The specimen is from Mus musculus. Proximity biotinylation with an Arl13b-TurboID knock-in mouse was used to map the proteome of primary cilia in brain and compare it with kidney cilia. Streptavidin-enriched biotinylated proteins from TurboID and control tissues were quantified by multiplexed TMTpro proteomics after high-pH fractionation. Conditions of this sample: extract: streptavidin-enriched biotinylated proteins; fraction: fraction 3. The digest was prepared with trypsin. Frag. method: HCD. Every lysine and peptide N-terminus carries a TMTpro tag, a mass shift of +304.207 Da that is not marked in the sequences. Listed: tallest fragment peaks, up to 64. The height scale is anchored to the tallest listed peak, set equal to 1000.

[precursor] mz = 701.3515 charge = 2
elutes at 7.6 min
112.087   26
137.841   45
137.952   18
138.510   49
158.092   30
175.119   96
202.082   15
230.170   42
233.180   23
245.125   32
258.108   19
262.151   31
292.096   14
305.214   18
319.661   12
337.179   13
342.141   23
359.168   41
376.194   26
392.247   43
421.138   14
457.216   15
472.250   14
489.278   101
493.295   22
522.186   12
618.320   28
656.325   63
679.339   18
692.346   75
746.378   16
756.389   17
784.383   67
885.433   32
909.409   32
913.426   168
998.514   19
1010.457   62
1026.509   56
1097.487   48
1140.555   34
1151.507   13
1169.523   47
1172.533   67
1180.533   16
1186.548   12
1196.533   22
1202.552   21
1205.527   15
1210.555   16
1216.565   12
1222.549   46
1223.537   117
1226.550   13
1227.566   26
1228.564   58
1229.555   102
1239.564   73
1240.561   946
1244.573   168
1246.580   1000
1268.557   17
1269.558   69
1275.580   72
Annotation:
| m/z | ion |
|---|---|
| 175.119 | y1 +R |
| 262.151 | y2 +S |
| 376.194 | y3 +N |
| 489.278 | y4 +L |
| 618.320 | y5 +E |
| 746.378 | y6 +Q |
| 909.409 | y7 +M[+31.9898] |
| 1010.457 | y8 +T |
| 392.247 | b1 +S |
| 493.295 | b2 +T |
| 656.325 | b3 +M[+31.9898] |
| 784.383 | b4 +Q |
| 913.426 | b5 +E |
| 1026.509 | b6 +L |
| 1140.555 | b7 +N |
| 158.092 | y1-NH3 |
| 245.125 | y2-NH3 |
| 359.168 | y3-NH3 |
| 472.250 | y4-NH3 |
| 1210.555 | b8-NH3 |
| 756.389 | a4 |
| 885.433 | a5 |
| 998.514 | a6 |
| 692.346 | precursor-H2O^2 |
| 421.138 | int. M[+31.9898]QE |
| 522.186 | int. TM[+31.9898]QE |
| 112.087 | imm R-NH3 |
| 305.214 | cleaved tag |
Putative peptide: STM[+31.9898]QELNSR
Est. probability: 0.90
Close rivals: -
Mods: dioxidation on M3
Molecular formula: C49[13C]7H97N15[15N]2O22S
Mass error: -0.4 ppm
Bond coverage: 8 of 8
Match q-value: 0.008
Source protein: Keratin, type I cytoskeletal 9 (KRT9, P35527)
Order taken from the database: none